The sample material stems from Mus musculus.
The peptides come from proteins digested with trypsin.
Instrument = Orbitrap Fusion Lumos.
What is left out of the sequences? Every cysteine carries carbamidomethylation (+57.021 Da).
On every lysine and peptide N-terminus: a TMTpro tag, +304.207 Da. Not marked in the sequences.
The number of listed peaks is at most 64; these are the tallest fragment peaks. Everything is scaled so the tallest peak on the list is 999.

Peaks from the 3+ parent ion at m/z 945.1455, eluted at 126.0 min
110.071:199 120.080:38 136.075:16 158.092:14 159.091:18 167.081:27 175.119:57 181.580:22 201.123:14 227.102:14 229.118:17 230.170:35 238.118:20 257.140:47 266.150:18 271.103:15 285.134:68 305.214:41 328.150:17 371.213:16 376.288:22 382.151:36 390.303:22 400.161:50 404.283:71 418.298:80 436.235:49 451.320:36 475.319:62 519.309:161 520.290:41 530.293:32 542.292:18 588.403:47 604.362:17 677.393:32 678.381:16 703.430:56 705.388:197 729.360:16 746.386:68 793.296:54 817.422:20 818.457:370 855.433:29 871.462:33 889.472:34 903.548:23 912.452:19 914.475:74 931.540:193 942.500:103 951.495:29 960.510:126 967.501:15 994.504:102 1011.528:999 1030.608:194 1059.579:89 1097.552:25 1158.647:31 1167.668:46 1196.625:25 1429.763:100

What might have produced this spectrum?
LGIDDLVHFDFMDPPAPETLMR [99%]

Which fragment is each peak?
110.071 is Imm-H | 120.080 is Imm-F | 158.092 is y1-NH3 | 175.119 is y1 | 201.123 is internal ID-CO | 227.102 is internal PE | 229.118 is internal ID | 257.140 is internal HF-CO | 266.150 is internal PPA | 285.134 is internal HF | 305.214 is tag ion | 328.150 is internal PET | 390.303 is a1 | 400.161 is internal HFD | 418.298 is b1 | 475.319 is b2 | 520.290 is y4 | 588.403 is b3 | 703.430 is b4 | 729.360 is y6-NH3 | 746.386 is y6 | 817.422 is y7 | 818.457 is b5 | 903.548 is a6 | 914.475 is y8 | 931.540 is b6 | 994.504 is y9-NH3 | 1011.528 is y9 | 1030.608 is b7 | 1167.668 is b8 | 1429.763 is b10